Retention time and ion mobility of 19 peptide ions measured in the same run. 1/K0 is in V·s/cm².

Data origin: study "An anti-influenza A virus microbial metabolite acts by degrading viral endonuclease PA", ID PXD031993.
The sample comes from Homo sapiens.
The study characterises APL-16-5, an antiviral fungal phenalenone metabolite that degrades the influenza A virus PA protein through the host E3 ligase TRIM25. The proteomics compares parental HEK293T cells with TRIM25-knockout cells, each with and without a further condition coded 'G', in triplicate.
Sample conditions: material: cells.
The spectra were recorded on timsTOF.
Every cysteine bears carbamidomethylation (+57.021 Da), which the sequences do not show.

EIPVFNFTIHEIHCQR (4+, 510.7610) RT 61.4 min; 1/K0 = 0.824
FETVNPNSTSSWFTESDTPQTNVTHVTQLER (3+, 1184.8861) RT 62.9 min; 1/K0 = 1.121
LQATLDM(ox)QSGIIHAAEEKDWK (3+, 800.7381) RT 46.4 min; 1/K0 = 1.040
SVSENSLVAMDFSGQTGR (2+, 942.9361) RT 53.7 min; 1/K0 = 1.125
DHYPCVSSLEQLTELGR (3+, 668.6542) RT 68.1 min; 1/K0 = 0.862
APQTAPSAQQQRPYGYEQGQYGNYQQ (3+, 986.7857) RT 29.8 min; 1/K0 = 1.014
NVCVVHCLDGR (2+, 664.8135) RT 23.5 min; 1/K0 = 0.987
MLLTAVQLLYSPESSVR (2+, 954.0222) RT 82.4 min; 1/K0 = 1.177
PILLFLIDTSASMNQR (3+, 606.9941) RT 87.8 min; 1/K0 = 0.936
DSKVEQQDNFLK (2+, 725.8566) RT 23.7 min; 1/K0 = 1.025
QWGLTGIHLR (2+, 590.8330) RT 50.8 min; 1/K0 = 0.942
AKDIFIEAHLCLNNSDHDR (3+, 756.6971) RT 41.2 min; 1/K0 = 0.987
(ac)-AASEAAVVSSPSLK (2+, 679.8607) RT 44.8 min; 1/K0 = 1.041
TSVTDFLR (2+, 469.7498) RT 50.4 min; 1/K0 = 0.832
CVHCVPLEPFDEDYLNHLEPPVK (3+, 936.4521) RT 68.3 min; 1/K0 = 1.095
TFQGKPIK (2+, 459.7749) RT 8.4 min; 1/K0 = 0.809
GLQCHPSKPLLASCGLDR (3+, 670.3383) RT 27.5 min; 1/K0 = 0.887
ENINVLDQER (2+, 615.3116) RT 31.1 min; 1/K0 = 0.930
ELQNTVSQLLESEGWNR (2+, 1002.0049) RT 76.5 min; 1/K0 = 1.193